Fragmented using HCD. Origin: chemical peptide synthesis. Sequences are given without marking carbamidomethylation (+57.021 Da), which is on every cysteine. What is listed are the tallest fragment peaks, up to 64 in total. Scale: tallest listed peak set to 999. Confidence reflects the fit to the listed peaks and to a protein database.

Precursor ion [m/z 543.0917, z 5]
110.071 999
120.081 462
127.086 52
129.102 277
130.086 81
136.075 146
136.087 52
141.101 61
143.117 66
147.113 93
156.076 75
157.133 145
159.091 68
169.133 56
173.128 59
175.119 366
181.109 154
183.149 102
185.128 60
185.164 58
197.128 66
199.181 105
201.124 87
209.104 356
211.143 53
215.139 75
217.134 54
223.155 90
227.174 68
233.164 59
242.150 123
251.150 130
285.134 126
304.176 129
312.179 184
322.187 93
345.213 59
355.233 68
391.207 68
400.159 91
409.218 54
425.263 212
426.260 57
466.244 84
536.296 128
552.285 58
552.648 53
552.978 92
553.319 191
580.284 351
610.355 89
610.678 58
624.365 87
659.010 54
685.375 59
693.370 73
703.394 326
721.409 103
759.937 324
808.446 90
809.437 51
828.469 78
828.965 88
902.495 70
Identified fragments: 110.07 imm(H); 120.08 imm(F); 157.13 AL-CO internal; 159.09 imm(W); 173.13 LS-CO internal; 175.12 y1+; 181.11 a2+; 185.13 AL internal; 197.13 LT-H2O internal; 201.12 LS internal; 209.10 b2+; 215.14 LT internal; 223.16 HL-CO internal; 242.15 QL internal; 251.15 HL internal; 285.13 FH internal; 304.18 b3-H2O+; 312.18 y2+; 322.19 b3+; 391.21 b4-H2O+; 400.16 DFH internal; 409.22 b4+; 425.26 y3+; 466.24 b5+; 536.30 y4-NH3+; 552.29 a6+; 552.65 y14+++; 552.98 y14+++ isotope; 553.32 y4+; 580.28 b6+; 610.36 y11++; 624.37 y5+; 693.37 b7+; 703.39 y12++; 721.41 y6+; 759.94 y13++; 808.45 y7+; 828.47 y14++; 828.97 y14++ isotope
Top candidate: HALSGNLTDFHLWARALSPAQLHR (secure, 99%)
PTMs: none
Elemental formula: C122H187N39O32
Monoisotopic mass: 2710.4204 Da
Cleavages seen: 17 of 23